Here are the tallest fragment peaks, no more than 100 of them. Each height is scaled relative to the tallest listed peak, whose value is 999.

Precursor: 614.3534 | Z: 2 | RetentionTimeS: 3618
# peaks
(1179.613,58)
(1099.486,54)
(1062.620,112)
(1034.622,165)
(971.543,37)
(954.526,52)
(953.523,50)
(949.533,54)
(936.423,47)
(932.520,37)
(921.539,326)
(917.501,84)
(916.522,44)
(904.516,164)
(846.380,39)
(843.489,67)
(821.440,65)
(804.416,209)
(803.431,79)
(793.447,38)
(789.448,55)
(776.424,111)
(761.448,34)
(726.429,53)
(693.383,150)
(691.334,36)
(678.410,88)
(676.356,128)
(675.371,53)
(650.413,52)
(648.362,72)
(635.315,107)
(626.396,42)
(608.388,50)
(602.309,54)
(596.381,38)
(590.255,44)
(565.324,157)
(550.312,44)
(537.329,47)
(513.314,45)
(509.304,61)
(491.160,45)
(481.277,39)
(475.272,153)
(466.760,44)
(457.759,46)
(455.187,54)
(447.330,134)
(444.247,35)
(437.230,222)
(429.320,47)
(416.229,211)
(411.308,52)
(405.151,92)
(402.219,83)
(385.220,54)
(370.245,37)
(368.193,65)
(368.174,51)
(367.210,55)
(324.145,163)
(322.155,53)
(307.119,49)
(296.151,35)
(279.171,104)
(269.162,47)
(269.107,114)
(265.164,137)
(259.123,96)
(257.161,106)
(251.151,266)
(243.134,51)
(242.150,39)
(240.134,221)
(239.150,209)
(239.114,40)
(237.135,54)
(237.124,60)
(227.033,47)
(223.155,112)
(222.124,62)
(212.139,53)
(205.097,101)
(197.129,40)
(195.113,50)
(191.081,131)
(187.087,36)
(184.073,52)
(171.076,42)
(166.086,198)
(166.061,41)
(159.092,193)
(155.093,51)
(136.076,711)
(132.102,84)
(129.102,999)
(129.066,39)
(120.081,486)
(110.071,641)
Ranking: {"KQQKLWHLF": 0.99}
Chemical formula: C60H90N16O12
Mass error: -0.1 ppm
Matched intensity: 39%
Cleavages seen: 7 of 8
Source protein: HUWE1-associated protein modifying stress responses 1 (HAPSTR1, Q14CZ0)
Protein positions: 55-63
Species: Homo sapiens
Measured neutral mass: 1226.692 Da
Order taken from the database: K1-Q2
Fragment ions: {"110.071": "immonium H", "120.081": "immonium F", "921.539": "a7", "437.230": "LWH internal", "240.134": "b2-NH3", "416.229": "y3", "239.150": "b2-H2O", "166.086": "y1", "159.092": "immonium W", "1034.622": "a8", "565.324": "KLWH internal", "475.272": "b7++", "1062.620": "b8", "257.161": "b2", "279.171": "y2", "843.489": "y6", "368.193": "b3-NH3", "367.210": "b3-H2O", "602.309": "y4", "385.220": "b3", "949.533": "b7", "954.526": "y7-NH3", "608.388": "b5-H2O", "513.314": "b4", "466.760": "b7-NH3++", "550.312": "LWHL internal", "626.396": "b5", "370.245": "QKL internal", "971.543": "y7"}

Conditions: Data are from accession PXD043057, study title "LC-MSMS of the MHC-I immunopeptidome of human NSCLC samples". Sample organism: Homo sapiens. Sample conditions: material: lung tumor tissue; clinical group: non-small cell lung carcinoma; extract: MHC class I immunoprecipitation (W6/32), eluted peptides. Keep in mind that nobody digested this sample with a protease before measuring it. Instrument: orbitrap.